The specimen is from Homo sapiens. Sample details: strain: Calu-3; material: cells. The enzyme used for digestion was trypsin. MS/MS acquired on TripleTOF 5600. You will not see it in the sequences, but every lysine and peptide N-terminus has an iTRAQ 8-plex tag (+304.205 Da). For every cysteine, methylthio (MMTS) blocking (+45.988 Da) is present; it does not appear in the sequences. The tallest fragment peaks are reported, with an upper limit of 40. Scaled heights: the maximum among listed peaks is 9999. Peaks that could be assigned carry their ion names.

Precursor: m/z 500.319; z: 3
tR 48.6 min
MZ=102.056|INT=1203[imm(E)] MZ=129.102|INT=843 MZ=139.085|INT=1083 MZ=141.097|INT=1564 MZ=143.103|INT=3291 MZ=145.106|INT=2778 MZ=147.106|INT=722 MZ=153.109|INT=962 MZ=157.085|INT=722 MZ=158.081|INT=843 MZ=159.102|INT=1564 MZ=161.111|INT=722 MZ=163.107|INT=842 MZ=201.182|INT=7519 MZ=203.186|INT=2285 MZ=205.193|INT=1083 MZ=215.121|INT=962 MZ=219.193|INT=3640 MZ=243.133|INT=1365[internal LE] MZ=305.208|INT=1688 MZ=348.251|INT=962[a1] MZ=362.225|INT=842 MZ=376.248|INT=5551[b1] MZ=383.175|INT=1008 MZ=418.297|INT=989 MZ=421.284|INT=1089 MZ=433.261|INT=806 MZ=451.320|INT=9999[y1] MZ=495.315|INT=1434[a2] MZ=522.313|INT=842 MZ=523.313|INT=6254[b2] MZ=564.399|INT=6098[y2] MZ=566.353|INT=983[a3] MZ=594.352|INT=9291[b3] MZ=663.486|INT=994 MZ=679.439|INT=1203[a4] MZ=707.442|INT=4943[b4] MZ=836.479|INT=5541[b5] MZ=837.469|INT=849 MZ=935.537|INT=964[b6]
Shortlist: {"AFALEVIK": "99%"}
Modified residues: only the fixed ones | Share of listed intensity explained: 58% | Bond coverage: 7 of 7 | Protein: Inorganic pyrophosphatase 2, mitochondrial (PPA2, Q9H2U2) | Position in protein: 262-269 | Taxon: Homo sapiens | Observed mass: 1497.935 Da